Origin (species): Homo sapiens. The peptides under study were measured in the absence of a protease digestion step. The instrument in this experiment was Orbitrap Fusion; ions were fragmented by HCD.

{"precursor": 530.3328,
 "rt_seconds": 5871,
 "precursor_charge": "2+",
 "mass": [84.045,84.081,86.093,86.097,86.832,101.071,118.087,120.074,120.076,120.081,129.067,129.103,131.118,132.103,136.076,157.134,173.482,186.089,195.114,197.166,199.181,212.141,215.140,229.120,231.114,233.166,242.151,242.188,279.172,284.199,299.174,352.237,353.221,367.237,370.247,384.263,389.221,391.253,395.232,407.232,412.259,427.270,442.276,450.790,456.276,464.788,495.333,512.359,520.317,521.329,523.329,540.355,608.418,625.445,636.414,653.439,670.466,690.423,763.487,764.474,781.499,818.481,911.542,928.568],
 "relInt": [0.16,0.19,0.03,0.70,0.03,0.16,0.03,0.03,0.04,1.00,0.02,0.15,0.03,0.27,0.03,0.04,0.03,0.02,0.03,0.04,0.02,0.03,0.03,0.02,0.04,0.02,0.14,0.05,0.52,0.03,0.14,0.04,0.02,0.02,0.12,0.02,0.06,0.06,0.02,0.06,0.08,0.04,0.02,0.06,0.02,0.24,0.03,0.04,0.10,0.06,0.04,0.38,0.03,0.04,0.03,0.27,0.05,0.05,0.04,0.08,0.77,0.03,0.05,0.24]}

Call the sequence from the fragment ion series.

Precursor at m/z 530.3328 and 2+, hence neutral mass 1058.651 Da.

We read the y series from the C-terminus, starting from water plus a proton (19.018):
y1 132.103: +113.085 = L/I
y2 279.172: +147.069 = F
y3 407.232: +128.060 = Q
y4 520.317: +113.085 = L/I
y6 690.423: +170.106 = possibly A + V, or G + L/I (order not shown)
y7 818.481: +128.058 = Q
How far from the last y ion to MH+? 241.18 = possibly K + L/I (order not shown)

Series: b; read from: N-terminus; start: a proton (1.007):
b2 242.188: +241.181 = possibly K + L/I (order not shown)
b3 370.247: +128.059 = Q
b4 427.270: +57.023 = G
b5 540.355: +113.085 = L/I
b6 653.439: +113.084 = L/I
b7 781.499: +128.060 = Q
b8 928.568: +147.069 = F
Delta (MH+ - H2O - last b): 113.08 = L/I

These steps get as far as (241.181 Da)QGLLQFL, leaving the gaps open. L is written for L/I.

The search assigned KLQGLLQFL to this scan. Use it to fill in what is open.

241.181: KL, 241.179 by calculation
The peptide's calculated mass is 1058.649 Da.

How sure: confident
Ion assignments:
imm(Q-NH3)	84.045
imm(K-NH3)	84.081
imm(L/I)	86.097
imm(Q)	101.071
imm(F)	120.081
y1	132.103
int. QG	186.089
int. LQ	242.151
b2	242.188
y2	279.172
int. GLL	284.199
int. LQG	299.174
b3-H2O	352.237
b3-NH3	353.221
b3	370.247
y3-H2O	389.221
b7++	391.253
y3	407.232
int. LQGL	412.259
b4	427.270
b8-NH3++	456.276
b8++	464.788
a5	512.359
y4	520.317
p-H2O++	521.329
b5-NH3	523.329
b5	540.355
a6	625.445
b6-NH3	636.414
b6	653.439
y6	690.423
b7-H2O	763.487
b7-NH3	764.474
b7	781.499
y7	818.481
b8-NH3	911.542
b8	928.568